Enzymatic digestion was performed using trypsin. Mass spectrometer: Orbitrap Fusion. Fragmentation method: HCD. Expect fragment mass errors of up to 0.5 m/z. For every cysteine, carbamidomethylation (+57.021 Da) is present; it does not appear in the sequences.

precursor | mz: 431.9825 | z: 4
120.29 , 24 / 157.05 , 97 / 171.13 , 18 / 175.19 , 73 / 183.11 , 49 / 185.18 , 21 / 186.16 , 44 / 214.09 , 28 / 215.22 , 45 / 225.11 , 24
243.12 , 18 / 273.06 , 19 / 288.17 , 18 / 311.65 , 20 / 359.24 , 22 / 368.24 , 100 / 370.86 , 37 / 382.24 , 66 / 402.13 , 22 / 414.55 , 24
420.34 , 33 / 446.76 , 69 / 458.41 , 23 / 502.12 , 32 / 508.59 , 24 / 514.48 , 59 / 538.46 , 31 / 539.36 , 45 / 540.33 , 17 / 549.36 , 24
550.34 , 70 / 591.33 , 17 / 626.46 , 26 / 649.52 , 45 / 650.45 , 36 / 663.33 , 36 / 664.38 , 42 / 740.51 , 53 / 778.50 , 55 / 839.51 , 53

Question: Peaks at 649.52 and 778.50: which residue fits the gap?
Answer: Difference 128.98, in line with glutamate (E) (residue mass 129.04).

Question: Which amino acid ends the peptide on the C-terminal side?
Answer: Arginine (R)

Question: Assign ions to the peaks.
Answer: 175.19 [y1]; 550.34 [y4]; 649.52 [y5]; 778.50 [y6]; 458.41 [y7++]; 502.12 [y8++]; 514.48 [y13+++]; 185.18 [b2]; 273.06 [y2-NH3]; 591.33 [b6-NH3]; 157.05 [a2 or y1-H2O]; 120.29 [imm F]

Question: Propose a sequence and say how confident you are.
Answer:
1. ALLGRPDSHEVFLDR (prob. 0.99)

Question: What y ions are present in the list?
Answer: y1, y4, y5, y6, y7, y8 and y13.